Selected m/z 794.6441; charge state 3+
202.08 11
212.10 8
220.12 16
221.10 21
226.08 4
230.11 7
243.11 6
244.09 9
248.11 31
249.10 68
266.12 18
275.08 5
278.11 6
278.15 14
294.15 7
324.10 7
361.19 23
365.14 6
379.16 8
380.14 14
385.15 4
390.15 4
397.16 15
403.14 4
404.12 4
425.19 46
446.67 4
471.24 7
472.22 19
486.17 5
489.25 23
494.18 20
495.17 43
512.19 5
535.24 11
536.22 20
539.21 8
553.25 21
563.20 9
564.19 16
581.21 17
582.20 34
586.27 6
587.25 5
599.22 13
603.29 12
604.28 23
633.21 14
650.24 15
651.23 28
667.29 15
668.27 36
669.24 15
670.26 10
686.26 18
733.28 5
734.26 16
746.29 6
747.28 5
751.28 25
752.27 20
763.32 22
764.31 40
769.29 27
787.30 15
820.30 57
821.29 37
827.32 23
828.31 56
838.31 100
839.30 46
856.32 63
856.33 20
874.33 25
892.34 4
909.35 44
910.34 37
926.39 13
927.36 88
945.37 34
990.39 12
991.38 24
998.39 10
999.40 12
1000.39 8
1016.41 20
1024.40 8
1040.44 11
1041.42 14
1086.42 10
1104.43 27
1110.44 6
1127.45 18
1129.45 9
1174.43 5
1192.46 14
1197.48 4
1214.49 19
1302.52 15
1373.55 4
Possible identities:
1. QHMDSSTSAASSSNYC[Carbamidomethyl]NQM[Oxidation]MK at M+1 (prob. 70%)
2. QHMDSSTSAASSSNYC[Carbamidomethyl]N[Deamidated]QMM[Oxidation]K (prob. 5%)
3. QHMDSSTSAASSSNYC[Carbamidomethyl]N[Deamidated]QM[Oxidation]MK (prob. 5%)
From protein: Ribonuclease pancreatic (RNASE1, P61823)
Protein's organism: Bos taurus
Peak labels (best match): 202.08 = internal SN, 212.10 = internal SAA-H2O, 230.11 = internal SAA, 243.11 = internal NQ, 248.11 = b2-H2O, 249.10 = b2-NH3, 266.12 = b2, 275.08 = internal C[Carbamidomethyl]N, 278.11 = internal NY, 278.15 = y2, 324.10 = internal YC[Carbamidomethyl], 361.19 = y3-CH4SO, 365.14 = internal SNY, 379.16 = b3-H2O, 380.14 = b3-NH3, 385.15 = b7-H2O²⁺, 390.15 = internal NQM[Oxidation], 397.16 = b3, 403.14 = internal C[Carbamidomethyl]NQ, 425.19 = y3, 489.25 = y4-CH4SO, 494.18 = b4-H2O, 495.17 = b4-NH3, 512.19 = b4, 535.24 = y4-H2O, 536.22 = y4-NH3, 553.25 = y4, 581.21 = b5-H2O, 582.20 = b5-NH3, 599.22 = b5, 603.29 = y5-CH4SO, 667.29 = y5, 686.26 = b6, 763.32 = y6-CH4SO, 769.29 = b7-H2O, 787.30 = b7, 827.32 = y6, 856.33 = b8-H2O, 874.33 = b8, 926.39 = y7-CH4SO, 927.36 = b9-H2O, 945.37 = b9, 990.39 = y7, 998.39 = b10-H2O, 999.40 = b10-H2O isotope, 1016.41 = b10, 1086.42 = b11-NH3, 1104.43 = y8, 1127.45 = y9-CH4SO, 1174.43 = y9-NH3, 1214.49 = y10-CH4SO, 1373.55 = b14-H2O

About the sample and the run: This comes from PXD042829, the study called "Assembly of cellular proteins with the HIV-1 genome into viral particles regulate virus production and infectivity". Origin (species): Homo sapiens. The sample: strain: SupT1; material: virion RNA interactome capture eluate (oligo(dT) capture of purified viral particles). For digestion, trypsin was used. Instrument | Q Exactive. Peaks come from MaxQuant's processed lists, in which most multiply charged fragments are given as 1+.